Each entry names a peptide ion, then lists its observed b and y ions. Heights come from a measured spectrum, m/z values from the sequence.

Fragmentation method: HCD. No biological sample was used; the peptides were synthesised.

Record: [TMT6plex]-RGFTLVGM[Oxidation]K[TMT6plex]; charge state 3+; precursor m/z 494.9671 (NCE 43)
960.583 / 7.5 (b7) | 903.561 / 7.5 (b6) | 804.493 / 40.0 (b5) | 691.409 / 45.0 (b4) | 679.401 / 5.0 (y4) | 590.361 / 7.5 (b3)
580.333 / 27.5 (y3) | 523.311 / 5.0 (y2) | 480.795 / 25.0 (b7^2) | 452.284 / 22.5 (b6^2) | 443.293 / 5.0 (b2) | 402.750 / 65.0 (b5^2)
386.271 / 12.5 (b1) | 376.276 / 100.0 (y1) | 346.208 / 77.5 (b4^2) | 295.684 / 10.0 (b3^2) | 222.150 / 12.5 (b2^2) | 193.639 / 12.5 (b1^2)

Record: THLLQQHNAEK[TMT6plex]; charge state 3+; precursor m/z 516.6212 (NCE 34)
955.516 / 4.0 (y6) | 827.457 / 13.0 (y5) | 721.399 / 9.0 (b6) | 690.398 / 46.0 (y4) | 655.375 / 96.0 (y9^2) | 598.833 / 52.0 (y8^2)
593.341 / 6.0 (b5) | 576.355 / 43.0 (y3) | 542.291 / 9.0 (y7^2) | 522.273 / 7.0 (b9^2) | 505.318 / 31.0 (y2) | 486.754 / 14.0 (b8^2)
478.262 / 9.0 (y6^2) | 465.282 / 6.0 (b4) | 429.733 / 5.0 (b7^2) | 414.232 / 23.0 (y5^2) | 376.276 / 25.0 (y1) | 352.198 / 31.0 (b3)
239.114 / 100.0 (b2)

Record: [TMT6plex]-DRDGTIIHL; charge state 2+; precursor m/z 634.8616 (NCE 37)
1000.562 / 47.1 (b7) | 887.478 / 32.3 (b6) | 774.394 / 8.8 (b5) | 616.325 / 8.8 (b3) | 569.314 / 52.9 (b8^2) | 500.785 / 44.1 (b7^2)
444.243 / 32.3 (b6^2) | 387.701 / 8.8 (b5^2) | 382.245 / 8.8 (y3) | 345.197 / 5.9 (b1) | 269.161 / 100.0 (y2)

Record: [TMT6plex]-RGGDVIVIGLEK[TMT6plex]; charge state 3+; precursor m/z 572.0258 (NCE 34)
1099.729 / 1.0 (y8) | 1096.668 / 2.0 (b9) | 1039.646 / 1.0 (b8) | 926.562 / 12.0 (b7) | 887.576 / 5.0 (y6) | 827.494 / 14.0 (b6)
788.508 / 20.0 (y5) | 714.410 / 8.0 (b5) | 675.424 / 64.0 (y4) | 669.901 / 2.0 (b11^2) | 618.402 / 14.0 (y3) | 615.341 / 8.0 (b4)
605.379 / 3.0 (b10^2) | 548.837 / 22.0 (b9^2) | 520.327 / 22.0 (b8^2) | 505.318 / 42.0 (y2) | 463.785 / 100.0 (b7^2) | 414.250 / 70.0 (b6^2)
394.758 / 4.0 (y5^2) | 386.271 / 1.0 (b1) | 376.276 / 32.0 (y1) | 357.708 / 25.0 (b5^2) | 309.705 / 4.0 (y3^2) | 308.174 / 58.0 (b4^2)

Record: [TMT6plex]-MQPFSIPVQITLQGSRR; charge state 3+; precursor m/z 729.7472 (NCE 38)
1257.686 / 2.3 (b9) | 1254.728 / 11.4 (y11) | 1157.675 / 2.3 (y10) | 1129.628 / 9.1 (b8) | 1058.607 / 6.8 (y9) | 1007.061 / 9.1 (b16^2)
933.507 / 61.4 (b6) | 930.548 / 6.8 (y8) | 914.015 / 11.4 (y16^2) | 849.986 / 45.5 (y15^2) | 820.422 / 70.5 (b5) | 817.464 / 18.2 (y7)
733.390 / 18.2 (b4) | 727.926 / 6.8 (y13^2) | 716.416 / 6.8 (y6) | 684.410 / 4.5 (y12^2) | 627.867 / 59.1 (y11^2) | 603.332 / 9.1 (y5)
529.807 / 9.1 (y9^2) | 489.269 / 100.0 (b2) | 475.274 / 6.8 (y4) | 465.778 / 6.8 (y8^2) | 409.236 / 9.1 (y7^2) | 361.211 / 36.4 (b1)
358.712 / 4.5 (y6^2) | 331.220 / 2.3 (y2) | 302.170 / 2.3 (y5^2) | 175.119 / 40.9 (y1)

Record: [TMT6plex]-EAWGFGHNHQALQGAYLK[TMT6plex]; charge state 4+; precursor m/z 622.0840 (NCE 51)
1128.542 / 8.0 (b8) | 1014.500 / 6.0 (b7) | 877.441 / 40.0 (b6) | 820.419 / 21.0 (b5) | 780.482 / 5.0 (y5) | 732.852 / 3.0 (b11^2)
697.334 / 9.0 (b10^2) | 673.351 / 46.0 (b4) | 652.423 / 13.0 (y3) | 633.304 / 20.0 (b9^2) | 616.329 / 23.0 (b3) | 564.775 / 30.0 (b8^2)
507.753 / 18.0 (b7^2) | 489.360 / 51.0 (y2) | 430.250 / 45.0 (b2) | 376.276 / 100.0 (y1) | 359.213 / 36.0 (b1)

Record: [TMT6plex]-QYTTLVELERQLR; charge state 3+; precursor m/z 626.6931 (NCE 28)
852.480 / 50.0 (b12^2) | 407.748 / 100.0 (y6^2) | 286.685 / 100.0 (y4^2) | 175.119 / 50.0 (y1)

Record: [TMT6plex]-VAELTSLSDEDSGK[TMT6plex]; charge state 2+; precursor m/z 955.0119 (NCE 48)
966.458 / 1.0 (y7) | 879.426 / 1.0 (y6) | 830.482 / 4.0 (b6) | 764.399 / 4.0 (y5) | 743.450 / 9.0 (b5) | 642.402 / 20.0 (b4)
635.356 / 10.0 (y4) | 529.318 / 100.0 (b3) | 520.329 / 73.0 (y3) | 433.297 / 17.0 (y2) | 400.276 / 69.0 (b2) | 376.276 / 19.0 (y1)
329.239 / 96.0 (b1)

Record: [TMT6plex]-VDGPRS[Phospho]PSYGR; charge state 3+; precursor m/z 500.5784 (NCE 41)
598.340 / 5.0 (b4) | 579.289 / 71.0 (y5) | 528.735 / 13.0 (y9^2) | 501.287 / 57.0 (b3) | 482.236 / 12.0 (y4) | 461.223 / 8.0 (b6^2)
444.266 / 100.0 (b2) | 395.204 / 9.0 (y3) | 377.724 / 29.0 (b5^2) | 329.239 / 13.0 (b1) | 290.148 / 8.0 (y5^2) | 232.140 / 8.0 (y2)
175.119 / 48.0 (y1)

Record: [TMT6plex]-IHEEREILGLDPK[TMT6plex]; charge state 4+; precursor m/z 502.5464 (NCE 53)
738.398 / 4.0 (b4) | 710.411 / 1.0 (b10^2) | 653.869 / 1.0 (b9^2) | 625.359 / 1.0 (b8^2) | 609.356 / 7.0 (b3) | 568.817 / 4.0 (b7^2)
512.275 / 15.0 (b6^2) | 480.313 / 15.0 (b2) | 473.328 / 49.0 (y2) | 447.753 / 21.0 (b5^2) | 376.276 / 100.0 (y1) | 369.703 / 7.0 (b4^2)
343.254 / 29.0 (b1) | 341.852 / 3.0 (b6^3) | 305.182 / 9.0 (b3^2) | 298.838 / 5.0 (b5^3) | 240.660 / 10.0 (b2^2) | 237.168 / 29.0 (y2^2)